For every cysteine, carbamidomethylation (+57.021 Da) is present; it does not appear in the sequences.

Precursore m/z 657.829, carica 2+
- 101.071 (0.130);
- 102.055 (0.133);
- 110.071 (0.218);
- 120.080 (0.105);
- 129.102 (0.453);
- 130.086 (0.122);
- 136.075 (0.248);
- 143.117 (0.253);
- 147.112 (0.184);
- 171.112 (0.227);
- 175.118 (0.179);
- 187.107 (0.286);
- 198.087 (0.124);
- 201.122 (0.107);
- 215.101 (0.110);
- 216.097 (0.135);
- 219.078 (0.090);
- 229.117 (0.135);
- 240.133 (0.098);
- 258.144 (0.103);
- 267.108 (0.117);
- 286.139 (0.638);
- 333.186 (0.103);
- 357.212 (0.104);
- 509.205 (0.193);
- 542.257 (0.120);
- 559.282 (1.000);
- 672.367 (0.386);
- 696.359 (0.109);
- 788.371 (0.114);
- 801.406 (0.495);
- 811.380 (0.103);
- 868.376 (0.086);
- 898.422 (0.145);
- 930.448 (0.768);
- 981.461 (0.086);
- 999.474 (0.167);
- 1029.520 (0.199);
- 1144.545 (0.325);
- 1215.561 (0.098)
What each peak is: [(175.118, "y1 +R"), (333.186, "y3 +SA"), (559.282, "y5 +PE"), (672.367, "y6 +I"), (801.406, "y7 +E"), (930.448, "y8 +E"), (1029.520, "y9 +V"), (1144.545, "y10 +D"), (171.112, "b2 +VA"), (286.139, "b3 +D"), (542.257, "y5-NH3"), (143.117, "a2"), (258.144, "a3"), (187.107, "int. DV-CO"), (201.122, "int. VE-CO"), (215.101, "int. DV"), (229.117, "int. VE"), (102.055, "Imm-E")]
Sequence: VADVEEIPESAR
How sure: high
Next best: none
Monoisotopic mass: 1313.6463 Da | Share of listed intensity explained: 63% | Bonds covered: 8 of 11 | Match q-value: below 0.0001 | Precursor neutral mass: 1313.643 Da

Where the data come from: Species sampled: Mytilus edulis. Sample conditions: material: digestive gland mitochondria; extract: phosphoprotein enrichment; treatment: hypoxia-reoxygenation (10 min anoxia, 15 min reoxygenation). Protein cleavage by trypsin. Acquisition instrument: Q Exactive.